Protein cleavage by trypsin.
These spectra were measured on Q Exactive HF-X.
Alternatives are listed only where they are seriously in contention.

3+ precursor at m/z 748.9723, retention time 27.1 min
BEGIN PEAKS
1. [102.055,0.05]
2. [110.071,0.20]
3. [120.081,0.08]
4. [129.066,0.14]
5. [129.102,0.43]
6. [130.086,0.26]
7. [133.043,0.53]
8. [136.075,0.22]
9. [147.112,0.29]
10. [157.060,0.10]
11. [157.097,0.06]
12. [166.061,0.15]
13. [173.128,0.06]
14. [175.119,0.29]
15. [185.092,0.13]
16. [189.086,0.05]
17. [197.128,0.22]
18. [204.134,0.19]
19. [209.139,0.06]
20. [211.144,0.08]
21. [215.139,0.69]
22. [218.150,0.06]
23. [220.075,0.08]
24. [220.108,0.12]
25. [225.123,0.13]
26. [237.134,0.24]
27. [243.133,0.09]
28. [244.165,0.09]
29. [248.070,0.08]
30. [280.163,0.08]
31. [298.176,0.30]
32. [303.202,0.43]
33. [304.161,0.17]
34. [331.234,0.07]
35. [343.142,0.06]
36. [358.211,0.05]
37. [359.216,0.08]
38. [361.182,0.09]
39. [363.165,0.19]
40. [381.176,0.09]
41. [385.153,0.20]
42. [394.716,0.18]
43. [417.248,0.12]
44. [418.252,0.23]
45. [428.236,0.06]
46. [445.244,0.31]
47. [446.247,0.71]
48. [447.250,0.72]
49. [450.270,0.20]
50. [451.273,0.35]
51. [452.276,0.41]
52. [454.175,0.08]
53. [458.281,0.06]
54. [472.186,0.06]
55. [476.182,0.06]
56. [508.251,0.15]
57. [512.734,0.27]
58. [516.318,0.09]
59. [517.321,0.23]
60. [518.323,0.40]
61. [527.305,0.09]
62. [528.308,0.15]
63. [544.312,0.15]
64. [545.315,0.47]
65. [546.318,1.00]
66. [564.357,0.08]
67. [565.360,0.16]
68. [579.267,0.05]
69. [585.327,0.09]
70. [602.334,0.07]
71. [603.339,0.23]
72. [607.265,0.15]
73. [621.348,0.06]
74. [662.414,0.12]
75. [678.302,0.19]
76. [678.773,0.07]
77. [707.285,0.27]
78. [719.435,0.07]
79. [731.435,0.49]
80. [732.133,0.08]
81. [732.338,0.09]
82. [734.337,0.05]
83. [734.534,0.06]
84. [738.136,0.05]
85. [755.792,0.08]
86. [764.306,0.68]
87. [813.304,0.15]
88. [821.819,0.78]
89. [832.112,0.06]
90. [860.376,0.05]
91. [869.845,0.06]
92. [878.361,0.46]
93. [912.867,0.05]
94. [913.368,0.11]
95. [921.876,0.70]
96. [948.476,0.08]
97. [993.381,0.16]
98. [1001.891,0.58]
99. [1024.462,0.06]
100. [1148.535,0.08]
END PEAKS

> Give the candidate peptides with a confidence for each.
EIC[Carbamidomethyl]SLDNGGC[Carbamidomethyl]DQFC[Carbamidomethyl]REER
Estimated confidence: 99%
Could also be: none found

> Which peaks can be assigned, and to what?
175.12: y1, 304.16: y2, 1024.46: y7, 512.73: y7^2, 678.77: y10^2, 707.29: y11^2, 764.31: y12^2, 821.82: y13^2, 878.36: y14^2, 921.88: y15^2, 1001.89: y16^2, 243.13: b2, 755.79: y12-NH3^2, 813.30: y13-NH3^2, 869.85: y14-NH3^2, 912.87: y15-H2O^2, 913.37: y15-NH3^2, 993.38: y16-NH3^2, 225.12: b2-H2O, 385.15: b3-H2O, 472.19: b4-H2O, 102.06: a1, 215.14: a2, 476.18: int(C[Carbamidomethyl]SLD), 120.08: imm F, 133.04: imm C(cam)

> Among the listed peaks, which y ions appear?
y1, y2, y7, y10, y11, y12, y13, y14, y15 and y16.

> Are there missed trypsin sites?
Total missed: 1 (after R15).